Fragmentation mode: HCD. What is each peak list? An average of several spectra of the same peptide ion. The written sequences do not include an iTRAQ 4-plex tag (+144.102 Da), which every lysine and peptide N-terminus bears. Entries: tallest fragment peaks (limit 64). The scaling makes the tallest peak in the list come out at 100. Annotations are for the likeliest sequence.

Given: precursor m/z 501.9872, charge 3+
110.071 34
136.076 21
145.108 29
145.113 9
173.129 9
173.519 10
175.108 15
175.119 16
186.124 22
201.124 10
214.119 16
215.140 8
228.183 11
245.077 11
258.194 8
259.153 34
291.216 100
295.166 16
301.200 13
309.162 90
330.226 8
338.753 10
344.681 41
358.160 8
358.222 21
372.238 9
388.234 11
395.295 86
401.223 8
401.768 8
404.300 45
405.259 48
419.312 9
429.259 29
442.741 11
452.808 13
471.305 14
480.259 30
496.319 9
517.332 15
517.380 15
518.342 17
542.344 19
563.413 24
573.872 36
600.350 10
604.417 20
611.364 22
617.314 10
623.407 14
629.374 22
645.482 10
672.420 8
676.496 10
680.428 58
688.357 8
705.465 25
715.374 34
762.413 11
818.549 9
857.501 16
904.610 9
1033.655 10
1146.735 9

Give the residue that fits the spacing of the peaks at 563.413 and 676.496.
The observed gap, 113.083, agrees with the residue mass of leucine or isoleucine (L/I), 113.084.

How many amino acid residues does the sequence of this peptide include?
It contains 9 residues.

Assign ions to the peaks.
291.216 y1 +K; 563.413 y2 +K; 676.496 y3 +I; 338.753 y3++; 395.295 y4++ +L; 904.610 y5 +D; 452.808 y5++; 1033.655 y6 +E; 517.332 y6++; 1146.735 y7 +L; 573.872 y7++; 623.407 y8++ +V; 259.153 b1 +N; 358.222 b2 +V; 471.305 b3 +L; 600.350 b4 +E; 715.374 b5 +D; 330.226 a2; 358.160 int. LED; 145.108 intact tag

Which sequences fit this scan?
NVLEDLIKK
P(correct): 0.99

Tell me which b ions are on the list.
b1, b2, b3, b4 and b5.

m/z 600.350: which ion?
At m/z 600.350: b4, corresponding to the first 4 residues (NVLE), charge 1+.

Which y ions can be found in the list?
y1, y2, y3, y4, y5, y6, y7 and y8.